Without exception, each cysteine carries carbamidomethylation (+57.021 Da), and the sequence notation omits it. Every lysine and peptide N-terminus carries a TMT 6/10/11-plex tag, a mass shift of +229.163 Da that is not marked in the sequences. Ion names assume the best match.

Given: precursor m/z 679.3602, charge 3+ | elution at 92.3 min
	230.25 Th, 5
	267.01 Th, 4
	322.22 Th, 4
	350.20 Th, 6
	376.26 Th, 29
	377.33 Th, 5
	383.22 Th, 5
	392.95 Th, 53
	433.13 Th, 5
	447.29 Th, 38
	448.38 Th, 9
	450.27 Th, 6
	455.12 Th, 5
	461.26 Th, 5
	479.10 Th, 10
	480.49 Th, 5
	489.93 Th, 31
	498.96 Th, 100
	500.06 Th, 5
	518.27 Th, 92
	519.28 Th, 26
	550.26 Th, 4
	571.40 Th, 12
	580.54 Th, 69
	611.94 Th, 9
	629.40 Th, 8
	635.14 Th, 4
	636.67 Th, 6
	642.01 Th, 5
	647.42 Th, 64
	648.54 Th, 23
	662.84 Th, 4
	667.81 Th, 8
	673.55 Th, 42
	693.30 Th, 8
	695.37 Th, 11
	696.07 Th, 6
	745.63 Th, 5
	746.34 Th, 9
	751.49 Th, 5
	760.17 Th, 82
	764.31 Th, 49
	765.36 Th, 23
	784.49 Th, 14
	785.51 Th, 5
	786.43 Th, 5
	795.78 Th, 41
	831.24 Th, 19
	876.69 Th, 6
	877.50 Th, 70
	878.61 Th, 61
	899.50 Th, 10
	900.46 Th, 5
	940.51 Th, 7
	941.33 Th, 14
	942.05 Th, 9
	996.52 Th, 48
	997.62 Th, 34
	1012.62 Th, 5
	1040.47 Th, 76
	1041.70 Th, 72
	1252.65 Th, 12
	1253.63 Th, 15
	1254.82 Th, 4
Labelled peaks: y1 376.26, y1 isotope 377.33, y5++ 392.95, y2 447.29, y2 isotope 448.38, b2 450.27, y7++ 498.96, y3 518.27, y3 isotope 519.28, y8-H2O++ 571.40, y8++ 580.54, y4-H2O 629.40, y4 647.42, y4 isotope 648.54, p-H2O+++ 673.55, b4 693.30, b10++ 695.37, b5-H2O 746.34, b11++ 760.17, b5 764.31, y5 784.49, y5 isotope 785.51, b12-H2O++ 786.43, b12++ 795.78, b13++ 831.24, b6 877.50, y6 899.50, y6 isotope 900.46, y7 996.52, y7 isotope 997.62, b7 1040.47, b9 1252.65
Ranking:
* GYGWAIYPDHEAAK [99%]
Modified residues: only the fixed ones; Calculated mass: 2035.0569 Da; Share of listed intensity explained: 75%; Cleavages seen: 11 of 13; Neutral mass: 2035.059 Da; Residues whose order the peaks leave open: G1-Y2, G3-W4

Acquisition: Species of origin: Paratrimastix pyriformis. Cleaved with trypsin. Data were collected with CID fragmentation on Orbitrap Fusion. Expect fragment mass errors of up to 0.5 m/z.